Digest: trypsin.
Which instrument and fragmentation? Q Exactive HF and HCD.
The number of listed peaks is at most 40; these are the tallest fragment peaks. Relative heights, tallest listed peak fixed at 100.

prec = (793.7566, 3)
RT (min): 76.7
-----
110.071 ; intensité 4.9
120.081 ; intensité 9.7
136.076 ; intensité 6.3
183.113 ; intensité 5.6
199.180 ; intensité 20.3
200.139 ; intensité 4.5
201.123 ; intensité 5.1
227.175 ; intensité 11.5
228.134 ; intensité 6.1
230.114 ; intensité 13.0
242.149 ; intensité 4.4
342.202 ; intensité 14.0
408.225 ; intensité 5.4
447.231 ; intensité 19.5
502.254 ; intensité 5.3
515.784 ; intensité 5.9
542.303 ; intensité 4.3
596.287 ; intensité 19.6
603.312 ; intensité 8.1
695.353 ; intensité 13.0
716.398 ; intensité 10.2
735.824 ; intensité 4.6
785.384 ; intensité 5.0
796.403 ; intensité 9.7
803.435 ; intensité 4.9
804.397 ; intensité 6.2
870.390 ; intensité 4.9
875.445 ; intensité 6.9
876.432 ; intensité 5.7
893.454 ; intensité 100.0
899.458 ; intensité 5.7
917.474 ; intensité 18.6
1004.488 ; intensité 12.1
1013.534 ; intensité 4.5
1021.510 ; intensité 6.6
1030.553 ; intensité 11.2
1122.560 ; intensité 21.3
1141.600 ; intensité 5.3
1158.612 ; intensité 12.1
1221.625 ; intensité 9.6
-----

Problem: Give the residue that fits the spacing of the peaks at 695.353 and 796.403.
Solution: A residue mass of 101.048, that of threonine (T), matches the observed gap of 101.050.

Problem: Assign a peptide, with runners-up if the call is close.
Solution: LLDFGGLSNLQVTQPTVGMNFK - fairly confident, 90%

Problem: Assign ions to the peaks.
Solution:
y3 408.225
y5 596.287
y6 695.353
y7 796.403
y8 893.454
y8²⁺ 447.231
y9 1021.510
y10 1122.560
y11 1221.625
b2 227.175
b3 342.202
b6 603.312
b7 716.398
b8 803.435
b9 917.474
b10 1030.553
b11 1158.612
y8-H2O 875.445
y8-NH3 876.432
y9-NH3 1004.488
y9-H2O²⁺ 502.254
b9-H2O 899.458
b10-NH3 1013.534
b11-NH3 1141.600
a2 199.180
int. LS-H2O 183.113
int. NL-CO 200.139
int. LS 201.123
int. NL 228.134
int. TQ 230.114
int. LQ 242.149
Imm-F 120.081

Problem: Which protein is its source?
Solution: Small ribosomal subunit protein eS17 (zgc:114188, A0A8D3CQI2), residues 112 to 133.

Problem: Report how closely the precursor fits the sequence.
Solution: That is an error of +7.4 ppm, since the calculated m/z is 793.7507.

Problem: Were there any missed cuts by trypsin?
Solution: No site was missed.